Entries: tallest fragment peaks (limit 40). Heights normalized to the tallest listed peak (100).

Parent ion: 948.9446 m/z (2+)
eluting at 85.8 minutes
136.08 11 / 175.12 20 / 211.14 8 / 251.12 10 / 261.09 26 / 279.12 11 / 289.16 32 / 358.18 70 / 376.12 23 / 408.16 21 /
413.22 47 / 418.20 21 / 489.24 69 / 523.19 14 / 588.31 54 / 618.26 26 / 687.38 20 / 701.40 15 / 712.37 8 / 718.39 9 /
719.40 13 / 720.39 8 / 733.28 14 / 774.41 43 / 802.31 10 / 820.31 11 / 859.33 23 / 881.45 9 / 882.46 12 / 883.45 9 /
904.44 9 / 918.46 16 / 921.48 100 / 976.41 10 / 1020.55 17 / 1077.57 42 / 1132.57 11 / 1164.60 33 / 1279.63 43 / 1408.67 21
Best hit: [Gln->pyro-Glu]-QVFMEDSGVFSVVAENR 0.99
Mods: cyclisation to pyroglutamate on the N-terminus
Chemical formula: C83H125N21O28S
Calculated monoisotopic mass: 1895.8724 Da
Precursor mass error: +1.2 ppm
Backbone bonds with an ion: 12 of 16
Protein's organism: Psylliodes chrysocephalus
Neutral mass: 1895.875 Da
Residues the ladder does not order: Q1-F3, M4-E5, V13-A14
Annotation: {"175.12": "y1", "251.12": "FM-CO internal", "261.09": "ME internal", "279.12": "FM internal", "289.16": "y2", "358.18": "b3", "376.12": "MED internal", "408.16": "FME internal", "418.20": "y3", "523.19": "FMED internal", "588.31": "y5", "618.26": "b5", "687.38": "y6", "733.28": "b6", "774.41": "y7", "802.31": "b7-H2O", "820.31": "b7", "859.33": "b8-H2O", "921.48": "y8", "976.41": "b9", "1020.55": "y9", "1077.57": "y10", "1164.60": "y11", "1279.63": "y12"}

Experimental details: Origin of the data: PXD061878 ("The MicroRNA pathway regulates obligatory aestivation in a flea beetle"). Organism: Psylliodes chrysocephalus. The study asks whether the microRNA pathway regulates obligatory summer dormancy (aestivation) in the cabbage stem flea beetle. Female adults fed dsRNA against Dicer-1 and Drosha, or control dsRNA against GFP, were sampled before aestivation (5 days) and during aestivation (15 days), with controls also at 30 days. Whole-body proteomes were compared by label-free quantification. Recorded for this sample: material: whole body, adult females (pool of 4). Proteolytic enzyme: trypsin. Spectra were recorded on Q Exactive using HCD fragmentation.